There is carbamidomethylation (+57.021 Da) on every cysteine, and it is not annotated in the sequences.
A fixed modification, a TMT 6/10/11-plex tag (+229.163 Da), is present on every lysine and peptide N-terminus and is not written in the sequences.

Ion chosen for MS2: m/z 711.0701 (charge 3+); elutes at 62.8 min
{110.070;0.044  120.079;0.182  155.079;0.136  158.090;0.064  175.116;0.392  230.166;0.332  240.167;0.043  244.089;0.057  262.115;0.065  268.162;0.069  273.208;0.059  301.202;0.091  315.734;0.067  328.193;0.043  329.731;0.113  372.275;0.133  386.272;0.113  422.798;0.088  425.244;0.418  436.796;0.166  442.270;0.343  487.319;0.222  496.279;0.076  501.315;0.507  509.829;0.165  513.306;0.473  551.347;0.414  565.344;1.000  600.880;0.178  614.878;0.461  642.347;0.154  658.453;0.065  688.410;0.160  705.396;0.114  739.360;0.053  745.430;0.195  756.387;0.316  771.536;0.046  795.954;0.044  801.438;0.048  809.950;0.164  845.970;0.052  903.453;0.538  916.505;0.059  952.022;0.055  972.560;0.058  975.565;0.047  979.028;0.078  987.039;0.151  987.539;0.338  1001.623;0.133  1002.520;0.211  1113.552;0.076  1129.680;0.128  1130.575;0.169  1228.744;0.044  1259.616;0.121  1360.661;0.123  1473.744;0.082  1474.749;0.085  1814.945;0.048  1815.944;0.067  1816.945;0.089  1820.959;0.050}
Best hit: AKLTEQVFNEAPGIR
Est. probability: 99%
Not ruled out: none close
Modified residues: only the fixed ones | Mass error: -14.9 ppm | Explained intensity: 77% | Backbone bonds with an ion: 12 of 14 | From protein: Alanine aminotransferase 1 (Gpt, Q8QZR5) | Species: Mus musculus | Observed mass: 2130.188 Da | Order not shown by the fragments: P12-I14
Ion assignments: 120.079: Imm-F; 155.079: internal-PG; 158.090: y1-NH3; 175.116: y1; 230.166: cleaved tag; 244.089: internal-NE; 262.115: internal-FN; 268.162: internal-PGI; 273.208: a1; 301.202: b1; 328.193: y3-NH3; 329.731: b2^2+; 386.272: b3^2+; 425.244: y4-NH3; 436.796: b4^2+; 442.270: y4; 496.279: y5-NH3; 501.315: b5^2+; 513.306: y5; 565.344: b6^2+; 614.878: b7^2+; 642.347: y6; 658.453: b2; 688.410: b8^2+; 705.396: parent-NH3^3+; 739.360: y7-NH3; 745.430: b9^2+; 756.387: y7; 771.536: b3; 801.438: b10-NH3^2+; 809.950: b10^2+; 903.453: y8; 1001.623: b5; 1002.520: y9; 1113.552: y10-NH3; 1129.680: b6; 1130.575: y10; 1228.744: b7; 1259.616: y11; 1360.661: y12; 1473.744: y13; 1474.749: y13 isotope

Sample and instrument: Material from Mus musculus was analysed. Peptides were produced with trypsin as the protease. Acquisition: HCD on Orbitrap Exploris 240.